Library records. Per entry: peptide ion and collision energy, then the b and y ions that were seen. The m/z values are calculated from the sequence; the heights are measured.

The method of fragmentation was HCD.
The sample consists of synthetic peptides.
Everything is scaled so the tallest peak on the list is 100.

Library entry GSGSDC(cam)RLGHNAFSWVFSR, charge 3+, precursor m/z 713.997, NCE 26
145.0608 (6)[b2] 175.1190 (8)[y1] 262.1510 (2)[y2] 404.1412 (6)[b5] 409.2194 (13)[y3]
508.2878 (17)[y4] 514.2224 (41)[b10++] 571.2438 (64)[b11++] 606.7624 (100)[b12++] 625.8069 (12)[y10++]
654.3176 (5)[y11++] 680.2966 (43)[b13++] 694.3671 (24)[y5] 710.8597 (2)[y12++] 720.2729 (2)[b7]
723.8126 (19)[b14++] 781.3992 (55)[y6] 788.9102 (5)[y13++] 816.8522 (6)[b15++] 833.3571 (6)[b8]
866.3865 (8)[b16++] 868.9255 (20)[y14++] 890.3785 (11)[b9] 926.4390 (17)[y15++] 928.4676 (58)[y7]
939.9207 (6)[b17++] 969.9550 (5)[y16++] 998.4658 (27)[y17++] 999.5047 (32)[y8] 1027.4374 (9)[b10]
1113.5476 (24)[y9]

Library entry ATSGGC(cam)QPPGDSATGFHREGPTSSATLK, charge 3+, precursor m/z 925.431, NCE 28
147.1128 (2)[y1] 173.0921 (2)[b2] 361.2445 (2)[y3] 374.1670 (2)[b5] 534.1977 (3)[b6]
642.3387 (2)[y12++] 662.2562 (6)[b7] 744.3837 (1)[y14++] 759.3090 (1)[b8] 794.9075 (1)[y15++]
861.4677 (2)[y9] 873.9421 (10)[y17++] 931.4556 (1)[y18++] 959.9663 (5)[y19++] 990.5102 (1)[y10]
1008.4927 (27)[y20++] 1057.0190 (100)[y21++] 1201.0637 (2)[y23++] 1229.5745 (2)[y24++] 1258.0487 (2)[b26++]
1258.0852 (2)[y25++] 1283.6703 (1)[y12] 1301.6012 (3)[y26++] 1487.7601 (1)[y14] 1746.8770 (2)[y17]

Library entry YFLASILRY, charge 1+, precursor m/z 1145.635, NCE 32
311.1390 (20)[b2] 338.1823 (3)[y2] 424.2231 (16)[b3] 451.2664 (3)[y3] 495.2602 (7)[b4]
582.2922 (7)[b5] 651.3824 (2)[y5] 695.3763 (4)[b6] 722.4196 (2)[y6] 808.4603 (2)[b7]
835.5036 (1)[y7] 964.5615 (15)[b8] 982.5720 (100)[y8]

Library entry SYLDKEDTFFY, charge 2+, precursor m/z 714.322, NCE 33
182.0812 (99)[y1] 251.1026 (47)[b2] 329.1496 (100)[y2] 952.4258 (36)[b8] 1099.4943 (47)[b9]

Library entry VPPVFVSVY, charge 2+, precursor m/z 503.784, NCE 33
182.0812 (100)[y1] 197.1284 (11)[b2] 281.1496 (9)[y2] 294.1812 (26)[b3] 540.3181 (45)[b5]
639.3865 (17)[b6] 726.4185 (32)[b7] 825.4869 (9)[b8]

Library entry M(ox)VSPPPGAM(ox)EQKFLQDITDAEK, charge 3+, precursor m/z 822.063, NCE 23
147.1128 (1)[y1] 247.1111 (39)[b2] 334.1431 (37)[b3] 431.1959 (1)[b4] 676.3512 (2)[y6]
773.3756 (1)[b14++] 791.3781 (3)[y7] 919.4367 (3)[y8] 920.4433 (3)[y16++] 968.9697 (7)[y17++]
1017.4960 (21)[y18++] 1066.0225 (100)[y19++] 1109.5385 (56)[y20++] 1159.0726 (3)[y21++] 1179.5892 (1)[y10]

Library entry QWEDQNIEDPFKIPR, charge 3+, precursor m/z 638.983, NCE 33
175.1190 (20)[y1] 272.1717 (52)[y2] 315.1452 (5)[b2] 330.7132 (2)[y5++] 379.2396 (84)[y6++]
385.2558 (34)[y3] 436.7531 (19)[y7++] 501.2744 (19)[y8++] 513.3508 (25)[y4] 557.8164 (19)[y9++]
559.2147 (2)[b4] 614.8379 (22)[y10++] 660.4191 (21)[y5] 678.8671 (8)[y11++] 687.2733 (2)[b5]
736.3806 (20)[y12++] 757.4719 (100)[y6] 800.9019 (20)[y13++] 872.4988 (22)[y7] 893.9416 (3)[y14++]
1001.5414 (34)[y8] 1114.6255 (7)[y9] 1228.6685 (5)[y10]